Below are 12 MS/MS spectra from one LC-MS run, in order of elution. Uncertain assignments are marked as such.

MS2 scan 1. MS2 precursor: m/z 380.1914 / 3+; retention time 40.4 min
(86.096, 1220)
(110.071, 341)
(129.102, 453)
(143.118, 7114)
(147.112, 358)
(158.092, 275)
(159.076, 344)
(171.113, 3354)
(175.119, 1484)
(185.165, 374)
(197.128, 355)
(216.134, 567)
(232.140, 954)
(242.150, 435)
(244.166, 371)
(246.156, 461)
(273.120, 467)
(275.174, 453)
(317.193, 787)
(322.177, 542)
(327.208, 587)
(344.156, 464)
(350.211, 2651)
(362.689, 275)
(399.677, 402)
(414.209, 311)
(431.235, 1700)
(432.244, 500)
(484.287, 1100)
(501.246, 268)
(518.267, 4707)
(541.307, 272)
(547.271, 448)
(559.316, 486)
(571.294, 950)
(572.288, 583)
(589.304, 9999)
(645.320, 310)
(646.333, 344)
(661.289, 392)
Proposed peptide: VQIHQEGN[Deamidated]GR
Match confidence: low
Identified fragments: 86.096 [immonium L/I], 110.071 [immonium H], 158.092 [y1-17], 175.119 [y1], 232.140 [y2], 399.677 [y7^2], 589.304 [b5-17], 661.289 [y6]

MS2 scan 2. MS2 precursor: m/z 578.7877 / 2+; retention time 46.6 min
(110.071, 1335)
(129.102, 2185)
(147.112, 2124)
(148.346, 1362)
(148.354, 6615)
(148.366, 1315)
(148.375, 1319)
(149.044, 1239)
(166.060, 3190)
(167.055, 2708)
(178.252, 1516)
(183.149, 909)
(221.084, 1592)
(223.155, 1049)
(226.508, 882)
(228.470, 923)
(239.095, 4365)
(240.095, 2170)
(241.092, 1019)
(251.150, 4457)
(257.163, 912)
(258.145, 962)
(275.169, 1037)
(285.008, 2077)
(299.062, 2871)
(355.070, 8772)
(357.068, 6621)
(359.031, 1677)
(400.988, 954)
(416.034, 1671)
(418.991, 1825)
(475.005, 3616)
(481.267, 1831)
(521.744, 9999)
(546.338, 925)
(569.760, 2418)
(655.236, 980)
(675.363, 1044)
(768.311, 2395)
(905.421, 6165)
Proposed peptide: IHDDESALQK selected as M+1
Match confidence: high
PTMs: none
Order not fixed by the main ion series: E5-A7
Identified fragments: 110.071 [immonium H], 129.102 [y1-18], 147.112 [y1], 223.155 [a2], 251.150 [b2], 258.145 [y2-17], 275.169 [y2], 521.744 [y9^2], 675.363 [y6], 768.311 [b7], 905.421 [y8]

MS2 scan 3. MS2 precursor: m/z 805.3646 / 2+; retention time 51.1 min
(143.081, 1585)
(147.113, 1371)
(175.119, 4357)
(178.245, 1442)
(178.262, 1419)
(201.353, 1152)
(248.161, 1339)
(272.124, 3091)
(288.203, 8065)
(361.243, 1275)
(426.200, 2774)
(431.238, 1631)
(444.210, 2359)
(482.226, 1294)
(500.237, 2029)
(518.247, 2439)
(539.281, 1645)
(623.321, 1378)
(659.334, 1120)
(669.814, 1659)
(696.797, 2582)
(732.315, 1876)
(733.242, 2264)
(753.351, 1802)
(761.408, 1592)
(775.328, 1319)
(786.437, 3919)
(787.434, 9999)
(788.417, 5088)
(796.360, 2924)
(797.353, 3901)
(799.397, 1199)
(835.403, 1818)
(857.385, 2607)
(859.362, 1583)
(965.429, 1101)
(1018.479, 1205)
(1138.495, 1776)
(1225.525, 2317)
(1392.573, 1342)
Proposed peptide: AAELSGSHPDYNQAK with a sodium ion in place of a proton (+21.982 Da) (unlocalised)
Match confidence: fairly high
Identified fragments: 143.081 [b2], 147.113 [y1], 272.124 [b3], 623.321 [y5], 669.814 [y12^2], 696.797 [b13^2], 732.315 [b14^2], 753.351 [b8], 796.360 [parent-18^2], 857.385 [y7], 1138.495 [y10], 1225.525 [y11], 1392.573 [b13]

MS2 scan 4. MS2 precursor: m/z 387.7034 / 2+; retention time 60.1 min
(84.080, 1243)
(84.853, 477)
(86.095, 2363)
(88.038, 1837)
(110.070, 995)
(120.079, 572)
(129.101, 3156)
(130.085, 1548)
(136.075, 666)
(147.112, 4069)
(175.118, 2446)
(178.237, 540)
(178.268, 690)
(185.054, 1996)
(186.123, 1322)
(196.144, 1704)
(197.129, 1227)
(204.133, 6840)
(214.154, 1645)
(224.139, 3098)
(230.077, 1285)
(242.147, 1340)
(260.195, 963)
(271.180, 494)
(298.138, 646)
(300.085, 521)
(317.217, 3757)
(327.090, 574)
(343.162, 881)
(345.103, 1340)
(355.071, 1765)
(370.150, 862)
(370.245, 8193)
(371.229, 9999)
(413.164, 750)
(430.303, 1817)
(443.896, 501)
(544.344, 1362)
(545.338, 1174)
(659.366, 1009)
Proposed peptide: DNN[Deamidated]LLGK
Match confidence: medium
Not ruled out: DN[Deamidated]NLLGK - very low
Localization is not certain.
Identified fragments for the leading candidate: 84.080 [immonium K-17], 86.095 [immonium L/I], 88.038 [a1], 129.101 [y1-18], 130.085 [y1-17], 147.112 [y1], 186.123 [y2-18], 204.133 [y2], 230.077 [b2], 317.217 [y3], 327.090 [b3-18], 343.162 [int. NN[Deamidated]L], 345.103 [b3], 430.303 [y4], 545.338 [y5], 659.366 [y6]

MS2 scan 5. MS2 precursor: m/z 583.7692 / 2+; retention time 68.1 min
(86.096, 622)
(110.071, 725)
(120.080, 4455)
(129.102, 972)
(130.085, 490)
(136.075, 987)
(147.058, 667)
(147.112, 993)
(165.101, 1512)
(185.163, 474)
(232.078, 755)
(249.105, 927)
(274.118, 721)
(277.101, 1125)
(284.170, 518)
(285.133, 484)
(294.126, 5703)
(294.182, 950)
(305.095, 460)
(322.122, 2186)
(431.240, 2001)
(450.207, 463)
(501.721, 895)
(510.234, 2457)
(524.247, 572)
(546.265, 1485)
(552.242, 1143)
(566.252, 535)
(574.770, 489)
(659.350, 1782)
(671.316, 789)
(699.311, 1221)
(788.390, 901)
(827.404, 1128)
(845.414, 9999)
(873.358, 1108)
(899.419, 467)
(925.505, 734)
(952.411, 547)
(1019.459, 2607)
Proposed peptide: FC[+71.0371]GEIDHFK
Match confidence: fairly high
Identified fragments: 86.096 [immonium L/I], 110.071 [immonium H], 120.080 [immonium F], 129.102 [y1-18], 130.085 [y1-17], 147.112 [y1], 285.133 [int. HF], 294.126 [a2], 294.182 [y2], 322.122 [b2], 431.240 [y3], 501.721 [y8-17^2], 510.234 [y8^2], 546.265 [y4], 659.350 [y5], 788.390 [y6], 827.404 [y7-18], 845.414 [y7], 873.358 [b7], 1019.459 [y8]

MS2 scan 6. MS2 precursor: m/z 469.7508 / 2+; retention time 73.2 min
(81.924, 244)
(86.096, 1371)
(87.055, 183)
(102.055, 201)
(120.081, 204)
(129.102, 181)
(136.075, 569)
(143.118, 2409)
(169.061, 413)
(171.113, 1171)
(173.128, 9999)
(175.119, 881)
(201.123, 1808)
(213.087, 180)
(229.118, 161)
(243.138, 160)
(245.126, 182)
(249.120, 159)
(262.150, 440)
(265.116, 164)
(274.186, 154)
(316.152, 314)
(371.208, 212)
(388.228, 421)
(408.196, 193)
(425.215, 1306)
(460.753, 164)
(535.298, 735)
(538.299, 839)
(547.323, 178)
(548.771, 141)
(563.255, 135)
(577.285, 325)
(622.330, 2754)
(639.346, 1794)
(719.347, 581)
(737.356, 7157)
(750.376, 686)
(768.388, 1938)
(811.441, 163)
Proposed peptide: GLETLYSR
Match confidence: high
PTMs: none
Order not fixed by the main ion series: G1-L2
Identified fragments: 86.096 [immonium L/I], 102.055 [immonium E], 136.075 [immonium Y], 143.118 [a2], 171.113 [b2], 175.119 [y1], 245.126 [y2-17], 262.150 [y2], 425.215 [y3], 538.299 [y4], 639.346 [y5], 750.376 [y6-18], 768.388 [y6]

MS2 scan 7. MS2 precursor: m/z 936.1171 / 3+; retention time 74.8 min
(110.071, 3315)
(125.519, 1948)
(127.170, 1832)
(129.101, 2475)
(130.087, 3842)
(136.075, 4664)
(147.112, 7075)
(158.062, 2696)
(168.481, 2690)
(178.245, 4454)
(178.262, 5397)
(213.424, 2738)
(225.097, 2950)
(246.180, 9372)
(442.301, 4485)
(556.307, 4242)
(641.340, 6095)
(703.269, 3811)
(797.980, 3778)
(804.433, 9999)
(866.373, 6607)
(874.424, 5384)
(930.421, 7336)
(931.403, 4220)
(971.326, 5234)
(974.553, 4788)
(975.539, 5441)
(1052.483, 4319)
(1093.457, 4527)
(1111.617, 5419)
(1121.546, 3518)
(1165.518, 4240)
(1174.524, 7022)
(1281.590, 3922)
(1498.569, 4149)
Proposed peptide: ADYESHNLYTC[+71.0371]EVVHK[+42.0106]TSSSPVVK
Match confidence: low
Identified fragments: 110.071 [immonium H], 129.101 [y1-18], 130.087 [y1-17], 136.075 [immonium Y], 147.112 [y1], 225.097 [int. SH], 246.180 [y2], 442.301 [y4], 556.307 [y10^2], 703.269 [b6], 804.433 [y8], 974.553 [y9], 1052.483 [b17^2], 1093.457 [b9], 1111.617 [y10], 1174.524 [b20-17^2]

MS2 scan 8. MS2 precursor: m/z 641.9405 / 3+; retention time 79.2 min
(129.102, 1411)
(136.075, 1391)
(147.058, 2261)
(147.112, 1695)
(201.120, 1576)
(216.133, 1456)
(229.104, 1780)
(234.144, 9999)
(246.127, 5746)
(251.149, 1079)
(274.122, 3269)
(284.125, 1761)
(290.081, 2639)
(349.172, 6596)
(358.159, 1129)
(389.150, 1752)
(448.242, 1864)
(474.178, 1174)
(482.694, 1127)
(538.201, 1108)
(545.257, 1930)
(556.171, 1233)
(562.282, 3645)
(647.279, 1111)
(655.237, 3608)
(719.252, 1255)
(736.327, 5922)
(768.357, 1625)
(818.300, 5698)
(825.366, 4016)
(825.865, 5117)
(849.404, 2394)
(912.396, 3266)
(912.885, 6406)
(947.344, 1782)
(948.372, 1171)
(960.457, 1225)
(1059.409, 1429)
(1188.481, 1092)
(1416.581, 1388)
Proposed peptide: VC[Propionamide]DIEYEQLC[Propionamide]NVDSK with an aluminium ion in place of three protons (+23.958 Da); the site is not settled
Match confidence: low
Identified fragments: 129.102 [y1-18], 136.075 [immonium Y], 147.112 [y1], 216.133 [y2-18], 234.144 [y2], 246.127 [a2], 274.122 [b2], 290.081 [int. C[+71.0371]D], 349.172 [y3], 358.159 [int. DIE], 389.150 [b3], 448.242 [y4], 545.257 [y5-17], 562.282 [y5], 647.279 [y10^2], 736.327 [y6], 825.865 [y13^2], 849.404 [y7], 912.885 [y14^2], 947.344 [b7], 960.457 [y8-17], 1188.481 [b9]

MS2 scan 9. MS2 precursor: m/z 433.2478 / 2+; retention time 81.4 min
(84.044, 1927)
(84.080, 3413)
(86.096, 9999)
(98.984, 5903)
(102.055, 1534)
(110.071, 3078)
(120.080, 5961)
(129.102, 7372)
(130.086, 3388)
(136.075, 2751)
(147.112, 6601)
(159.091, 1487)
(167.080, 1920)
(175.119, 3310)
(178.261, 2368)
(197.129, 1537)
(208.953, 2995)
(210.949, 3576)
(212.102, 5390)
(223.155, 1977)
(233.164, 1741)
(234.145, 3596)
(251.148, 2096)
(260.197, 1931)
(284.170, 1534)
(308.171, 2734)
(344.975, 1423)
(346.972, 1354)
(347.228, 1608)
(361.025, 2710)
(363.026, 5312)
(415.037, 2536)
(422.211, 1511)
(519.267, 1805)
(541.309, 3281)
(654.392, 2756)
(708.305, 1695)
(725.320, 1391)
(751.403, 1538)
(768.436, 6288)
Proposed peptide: PNLGHLSK
Match confidence: high
PTMs: none
Order not fixed by the main ion series: G4-H5
Identified fragments: 84.080 [immonium K-17], 86.096 [immonium L/I], 110.071 [immonium H], 129.102 [y1-18], 130.086 [y1-17], 147.112 [y1], 212.102 [b2], 223.155 [int. HL-28], 234.145 [y2], 251.148 [int. HL], 308.171 [int. LGH], 347.228 [y3], 422.211 [int. NLGH], 519.267 [b5], 541.309 [y5], 654.392 [y6], 751.403 [y7-17], 768.436 [y7]

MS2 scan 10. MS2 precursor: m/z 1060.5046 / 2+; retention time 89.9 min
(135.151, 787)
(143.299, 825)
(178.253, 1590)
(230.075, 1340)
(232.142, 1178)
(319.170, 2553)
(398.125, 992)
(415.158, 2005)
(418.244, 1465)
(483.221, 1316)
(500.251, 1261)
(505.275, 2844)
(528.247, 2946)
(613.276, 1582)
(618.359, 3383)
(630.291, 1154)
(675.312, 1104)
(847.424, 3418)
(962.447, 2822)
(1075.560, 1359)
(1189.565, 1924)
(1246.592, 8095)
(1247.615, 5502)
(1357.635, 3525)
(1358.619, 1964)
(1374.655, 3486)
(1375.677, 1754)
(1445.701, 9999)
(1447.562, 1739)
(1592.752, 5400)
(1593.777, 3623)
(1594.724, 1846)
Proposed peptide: ANDNLFAQGNIDNDLSVSGR
Match confidence: high
PTMs: none
Order not fixed by the main ion series: A1-N4, N10-I11, N13-D14, G19-R20
Identified fragments: 232.142 [y2], 319.170 [y3], 398.125 [b4-17], 415.158 [b4], 418.244 [y4], 500.251 [a5], 505.275 [y5], 528.247 [b5], 618.359 [y6], 675.312 [b6], 847.424 [y8], 962.447 [y9], 1189.565 [y11], 1246.592 [y12], 1357.635 [y13-17], 1374.655 [y13], 1445.701 [y14], 1592.752 [y15]

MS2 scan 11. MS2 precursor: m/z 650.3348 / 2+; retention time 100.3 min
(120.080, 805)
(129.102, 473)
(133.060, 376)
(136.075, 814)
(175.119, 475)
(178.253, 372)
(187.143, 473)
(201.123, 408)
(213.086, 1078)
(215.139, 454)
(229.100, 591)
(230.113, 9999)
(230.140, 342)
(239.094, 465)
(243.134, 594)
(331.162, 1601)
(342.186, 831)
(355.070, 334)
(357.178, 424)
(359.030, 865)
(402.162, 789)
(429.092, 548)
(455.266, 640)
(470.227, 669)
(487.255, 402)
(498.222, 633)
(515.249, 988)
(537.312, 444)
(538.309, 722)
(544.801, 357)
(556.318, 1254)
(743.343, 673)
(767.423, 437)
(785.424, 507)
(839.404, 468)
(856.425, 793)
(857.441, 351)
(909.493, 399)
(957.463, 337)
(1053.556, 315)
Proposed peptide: TGNELPMILTPN
Match confidence: high
PTMs: none
Order not fixed by the main ion series: T1-E4, P6-M7
Identified fragments: 133.060 [y1], 187.143 [int. LT-28], 213.086 [y2-17], 215.139 [int. LT], 229.100 [int. PM], 230.113 [y2], 243.134 [int. EL], 331.162 [y3], 342.186 [int. LPM], 357.178 [int. NEL], 402.162 [b4], 455.266 [int. LPMI], 487.255 [a5], 498.222 [b5-17], 515.249 [b5], 556.318 [int. PMILT], 743.343 [b7], 785.424 [y7], 839.404 [b8-17], 856.425 [b8]

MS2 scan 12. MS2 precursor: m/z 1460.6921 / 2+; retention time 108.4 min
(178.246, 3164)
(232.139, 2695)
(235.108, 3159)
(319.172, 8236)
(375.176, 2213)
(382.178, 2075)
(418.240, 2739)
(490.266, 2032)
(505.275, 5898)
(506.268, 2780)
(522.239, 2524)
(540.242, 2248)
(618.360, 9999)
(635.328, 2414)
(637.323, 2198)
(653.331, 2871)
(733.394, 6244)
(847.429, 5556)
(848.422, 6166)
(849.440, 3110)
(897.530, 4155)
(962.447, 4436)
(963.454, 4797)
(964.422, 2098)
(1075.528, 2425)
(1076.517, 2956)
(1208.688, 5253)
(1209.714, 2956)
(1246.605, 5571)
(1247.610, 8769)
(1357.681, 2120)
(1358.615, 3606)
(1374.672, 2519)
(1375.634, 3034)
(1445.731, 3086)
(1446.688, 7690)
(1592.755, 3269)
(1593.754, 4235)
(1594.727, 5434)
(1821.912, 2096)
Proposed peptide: YAFSALFANDNLFAQGN[Deamidated]IDNDLSVSGR
Match confidence: low
Not ruled out: YAFSALFANDNLFAQGNIDN[Deamidated]DLSVSGR - very low; YAFSALFANDNLFAQ[Deamidated]GNIDNDLSVSGR - very low
Localization is not certain.
Identified fragments for the leading candidate: 232.139 [y2], 235.108 [b2], 319.172 [y3], 382.178 [b3], 418.240 [y4], 505.275 [y5], 522.239 [b5-18], 540.242 [b5], 618.360 [y6], 635.328 [b6-18], 653.331 [b6], 733.394 [y7], 847.429 [y8], 962.447 [y9], 963.454 [y9+i], 1075.528 [y10], 1247.610 [y12], 1358.615 [y13-17], 1375.634 [y13], 1446.688 [y14], 1593.754 [y15]

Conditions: Sample conditions: organism: Saccharomyces cerevisiae. Enzyme used for proteolysis: trypsin. Method used for fragmentation: HCD.